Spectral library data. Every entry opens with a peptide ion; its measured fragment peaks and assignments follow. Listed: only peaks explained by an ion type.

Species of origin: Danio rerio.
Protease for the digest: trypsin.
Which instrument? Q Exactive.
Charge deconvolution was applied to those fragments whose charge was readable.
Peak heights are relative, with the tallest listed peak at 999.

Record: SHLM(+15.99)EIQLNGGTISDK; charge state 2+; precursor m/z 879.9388
- 110.071  144 [imm. H]
- 129.102  253 [y1-H2O]
- 130.087  157 [y1-NH3]
- 147.113  251 [y1]
- 197.103  59 [a2]
- 225.098  999 [b2]
- 262.138  67 [y2]
- 338.181  323 [b3]
- 349.170  233 [y3]
- 390.171  62 [int. LM(+15.99)E]
- 485.215  63 [b4]
- 677.341  100 [y7]
- 791.394  191 [y8]
- 1357.693  59 [y13-CH4SO]
- 1758.850  874 [prec]
Confidence: 0.99

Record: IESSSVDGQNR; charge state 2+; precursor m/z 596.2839
- 158.092  157 [y1-NH3]
- 175.118  288 [y1]
- 215.139  676 [a2]
- 243.133  388 [b2]
- 300.130  124 [int. GQN]
- 415.157  157 [int. DGQN]
- 474.242  411 [y4]
- 589.266  324 [y5]
- 688.327  129 [y6]
- 775.365  175 [y7]
- 862.398  169 [y8]
- 949.431  999 [y9]
- 1078.461  119 [y10]
Confidence: 0.99

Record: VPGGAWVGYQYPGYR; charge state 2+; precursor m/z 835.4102
- 101.071  16 [imm. Q]
- 127.086  15 [int. PG-CO]
- 136.075  65 [imm. Y]
- 155.082  73 [int. PG]
- 159.092  79 [imm. W]
- 169.133  128 [a2]
- 175.119  86 [y1]
- 186.087  13 [int. GGA]
- 197.129  86 [b2]
- 212.103  147 [int. PGG]
- 254.150  23 [b3]
- 258.124  14 [int. AW]
- 283.140  375 [int. PGGA]
- 286.154  19 [int. WV]
- 311.170  48 [b4]
- 315.144  19 [int. GAW]
- 349.152  14 [int. GYQ]
- 354.214  77 [a5]
- 372.167  16 [int. GGAW]
- 382.208  89 [b5]
- 395.204  15 [y3]
- 414.213  13 [int. GAWV]
- 469.220  289 [int. PGGAW]
- 475.230  95 [y4-NH3]
- 492.256  285 [y4]
- 540.292  174 [a6]
- 568.287  270 [b6]
- 639.363  38 [a7]
- 655.320  110 [y5]
- 667.356  68 [b7]
- 783.380  119 [y6]
- 946.440  116 [y7]
- 986.426  20 [y8-NH3]
- 1003.460  999 [y8]
- 1102.529  532 [y9]
- 1288.607  354 [y10]
- 1359.655  50 [y11]
- 1416.666  79 [y12]
- 1473.687  296 [y13]
- 1570.741  484 [y14]
- 1669.810  204 [prec]
Confidence: 0.99

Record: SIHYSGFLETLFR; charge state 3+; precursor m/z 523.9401
- 102.055  286 [imm. E]
- 110.072  309 [imm. H]
- 120.081  999 [imm. F]
- 136.076  184 [imm. Y]
- 158.092  53 [y1-NH3]
- 173.129  145 [a2]
- 175.119  449 [y1]
- 187.144  130 [int. TL-CO]
- 201.123  73 [b2]
- 215.139  153 [int. TL]
- 243.134  107 [int. LE]
- 273.135  60 [int. HY-CO]
- 301.128  86 [int. HY]
- 305.160  217 [y2-NH3]
- 320.171  117 [b3-H2O]
- 322.187  466 [y2]
- 338.182  406 [b3]
- 435.271  332 [y3]
- 501.245  140 [b4]
- 536.318  921 [y4]
- 588.272  46 [b5]
- 627.291  161 [b6-H2O]
- 645.299  239 [b6]
- 647.351  367 [y5-H2O]
- 665.361  894 [y5]
- 760.431  55 [y6-H2O]
- 764.371  565 [a7]
- 774.354  119 [b7-H2O]
- 778.442  143 [y6]
- 792.366  571 [b7]
Confidence: 0.99

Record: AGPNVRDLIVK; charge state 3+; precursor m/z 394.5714
- 101.071  265 [a2]
- 129.066  325 [b2]
- 129.102  374 [y1-H2O]
- 130.086  398 [y1-NH3]
- 147.113  588 [y1]
- 212.102  62 [int. PN]
- 228.171  19 [y2-H2O]
- 246.181  246 [y2]
- 370.893  23 [y10(3+)]
- 388.894  19 [prec-NH3(3+)]
- 421.775  60 [y7(2+)]
- 470.289  21 [y8-NH3(2+)]
- 472.349  37 [y4]
- 485.245  21 [int. NVRD]
- 695.382  356 [int. PNVRDL]
- 956.587  292 [y8]
- 1053.640  999 [y9]
- 1093.635  39 [y10-NH3]
- 1110.663  654 [y10]
Confidence: 0.99

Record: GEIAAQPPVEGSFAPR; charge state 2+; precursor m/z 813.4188
- 101.071  37 [imm. Q]
- 102.056  12 [imm. E]
- 120.081  76 [imm. F]
- 143.081  22 [int. AA]
- 169.133  12 [int. PV-CO]
- 175.119  18 [y1]
- 185.128  28 [int. IA]
- 187.072  67 [b2]
- 197.128  13 [int. PV]
- 200.103  26 [int. AQ]
- 271.140  21 [int. AAQ]
- 272.167  14 [y2]
- 300.156  117 [b3]
- 326.172  15 [int. PVE]
- 371.192  63 [b4]
- 414.234  19 [a5]
- 442.230  63 [b5]
- 570.289  14 [b6]
- 583.801  16 [y11-H2O(2+)]
- 584.295  13 [y11-NH3(2+)]
- 634.328  40 [y6]
- 763.364  19 [y7]
- 959.499  68 [y9]
- 1038.521  31 [y10-H2O]
- 1056.545  999 [y10]
- 1167.563  40 [y11-NH3]
- 1184.596  62 [y11]
Confidence: 0.99